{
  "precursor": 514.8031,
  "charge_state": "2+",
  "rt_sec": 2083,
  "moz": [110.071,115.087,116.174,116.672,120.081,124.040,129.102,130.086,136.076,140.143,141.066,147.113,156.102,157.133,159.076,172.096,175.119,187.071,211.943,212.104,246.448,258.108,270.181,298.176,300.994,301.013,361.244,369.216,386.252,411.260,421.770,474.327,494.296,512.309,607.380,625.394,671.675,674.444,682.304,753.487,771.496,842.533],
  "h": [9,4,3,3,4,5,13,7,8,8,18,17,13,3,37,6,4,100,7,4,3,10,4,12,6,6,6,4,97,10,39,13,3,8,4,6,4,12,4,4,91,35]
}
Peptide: GEAPK(lac)LTLK (prob. 0.90)
PTMs: lactylation on K5
Formula: C46H81N11O15
Calculated monoisotopic mass: 1027.5914 Da
Precursor error: +0.3 ppm
Intensity explained: 80%
Cleavages seen: 6 of 8
From protein: Apolipophorins (LOC113210405, A0A9C6UD72)
Residues: 66-74
Neutral mass: 1027.592 Da
Marked peaks:
129.10 y1-H2O
130.09 y1-NH3
147.11 y1
159.08 a2
187.07 b2
258.11 b3
270.18 internal-PK(lac)-CO
298.18 internal-PK(lac)
361.24 y3
369.22 internal-APK(lac)
386.25 y6(2+)
411.26 internal-PK(lac)L
421.77 y7(2+)
474.33 y4
512.31 internal-PK(lac)LT
625.39 internal-PK(lac)LTL
674.44 y5
753.49 y6-H2O
771.50 y6
842.53 y7

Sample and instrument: Taxonomy: Frankliniella sp. BIOUG14947-G11. Recorded for this sample: material: whole insect; extract: anti-lactyllysine immunoaffinity enrichment. The proteins underwent trypsin digestion. How were the spectra acquired? On Q Exactive HF, using HCD.